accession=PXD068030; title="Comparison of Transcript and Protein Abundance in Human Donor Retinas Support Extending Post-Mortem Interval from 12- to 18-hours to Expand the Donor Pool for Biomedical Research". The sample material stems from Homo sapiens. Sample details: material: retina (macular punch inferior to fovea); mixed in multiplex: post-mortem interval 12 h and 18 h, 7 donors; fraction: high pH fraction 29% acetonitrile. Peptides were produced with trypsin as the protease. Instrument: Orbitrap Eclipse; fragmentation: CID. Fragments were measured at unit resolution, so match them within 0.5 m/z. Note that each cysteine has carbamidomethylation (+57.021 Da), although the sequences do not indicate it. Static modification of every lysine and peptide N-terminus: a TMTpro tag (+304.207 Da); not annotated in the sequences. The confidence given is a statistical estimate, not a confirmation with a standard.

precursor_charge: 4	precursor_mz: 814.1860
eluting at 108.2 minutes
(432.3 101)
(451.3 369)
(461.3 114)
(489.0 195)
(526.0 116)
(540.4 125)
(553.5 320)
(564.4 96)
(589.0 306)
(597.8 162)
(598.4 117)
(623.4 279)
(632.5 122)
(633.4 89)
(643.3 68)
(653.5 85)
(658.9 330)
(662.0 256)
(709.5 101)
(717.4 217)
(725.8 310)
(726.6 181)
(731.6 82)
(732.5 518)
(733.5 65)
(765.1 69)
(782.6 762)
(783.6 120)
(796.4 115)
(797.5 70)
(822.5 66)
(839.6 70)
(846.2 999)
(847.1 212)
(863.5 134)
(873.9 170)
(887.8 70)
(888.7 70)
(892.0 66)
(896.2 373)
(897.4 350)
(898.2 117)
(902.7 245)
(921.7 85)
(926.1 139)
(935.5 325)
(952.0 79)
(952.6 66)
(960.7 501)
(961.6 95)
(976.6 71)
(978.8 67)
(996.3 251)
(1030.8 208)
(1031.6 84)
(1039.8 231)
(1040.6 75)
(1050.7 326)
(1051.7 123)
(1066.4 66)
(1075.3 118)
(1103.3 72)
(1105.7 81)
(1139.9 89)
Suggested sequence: SQIVMLEASAENILQQDFCHAIK
How sure: 99%
Alternatives: nothing close
PTMs: only the fixed ones
Chemical formula: C130[13C]14H235N33[15N]4O43S2
Backbone bonds with an ion: 13 of 22
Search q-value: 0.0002
From protein: Polyribonucleotide nucleotidyltransferase 1, mitochondrial (PNPT1, Q8TCS8)
Identified fragments:
  451.3 y1
  540.4 y6^2+
  564.4 y2
  597.8 y7^2+ or y12^3+
  662.0 y8^2+
  725.8 y9^2+
  732.5 b4 or b11^2+
  782.6 y10^2+
  846.2 b13^2+
  863.5 b5
  896.2 y12^2+
  902.7 b14^2+
  960.7 y13^2+
  976.6 b6
  996.3 y14^2+
  1030.8 b16^2+ or y15-H2O^2+
  1039.8 y15^2+
  1075.3 y16^2+
  1105.7 b7
  1139.9 y17^2+